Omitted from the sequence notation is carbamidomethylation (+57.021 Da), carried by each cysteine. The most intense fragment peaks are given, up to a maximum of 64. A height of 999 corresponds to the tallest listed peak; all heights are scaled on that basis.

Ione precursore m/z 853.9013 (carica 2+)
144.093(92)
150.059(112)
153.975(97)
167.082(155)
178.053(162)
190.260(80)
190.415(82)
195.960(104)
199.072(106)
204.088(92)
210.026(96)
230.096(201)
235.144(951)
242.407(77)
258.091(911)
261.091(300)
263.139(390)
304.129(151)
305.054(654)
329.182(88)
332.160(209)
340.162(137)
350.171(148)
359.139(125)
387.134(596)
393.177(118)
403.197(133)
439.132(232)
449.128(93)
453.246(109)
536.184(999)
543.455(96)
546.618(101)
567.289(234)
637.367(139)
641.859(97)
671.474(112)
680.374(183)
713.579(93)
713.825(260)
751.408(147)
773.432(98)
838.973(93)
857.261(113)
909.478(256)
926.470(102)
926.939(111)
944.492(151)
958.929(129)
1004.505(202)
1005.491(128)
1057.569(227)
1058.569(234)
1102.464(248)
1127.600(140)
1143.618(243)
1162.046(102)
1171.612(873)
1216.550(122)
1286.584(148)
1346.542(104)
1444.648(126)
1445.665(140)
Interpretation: VYSAALTTHLNPCEM (confident, 99%)
Monoisotopic mass: 1705.7804 Da; Precursor error: +4.5 ppm; Explained intensity: 61%; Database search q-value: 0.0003; Observed mass: 1705.788 Da; Order not shown by the fragments: V1-Y2, A5-L6, T7-H9, C13-E14
Annotated peaks: 150.059 is y1; 230.096 is int. PC-CO; 235.144 is a2; 258.091 is int. PC; 261.091 is y2-H2O; 263.139 is b2; 332.160 is b3-H2O; 340.162 is int. TTH; 350.171 is b3; 387.134 is int. PCE; 393.177 is int. YSAA; 403.197 is b4-H2O; 439.132 is y3; 453.246 is int. LTTH; 536.184 is y4; 713.825 is y13-H2O^2; 926.470 is b9-H2O; 944.492 is b9; 1057.569 is b10; 1058.569 is b10 M+1; 1102.464 is y9; 1143.618 is a11; 1171.612 is b11; 1286.584 is y11; 1444.648 is y13

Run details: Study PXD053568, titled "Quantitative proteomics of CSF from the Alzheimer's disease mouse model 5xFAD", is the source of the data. This one is from Mus musculus. Recorded for this sample: material: cerebrospinal fluid. Cleaved with trypsin. Instrument = Q Exactive HF; fragmentation = HCD.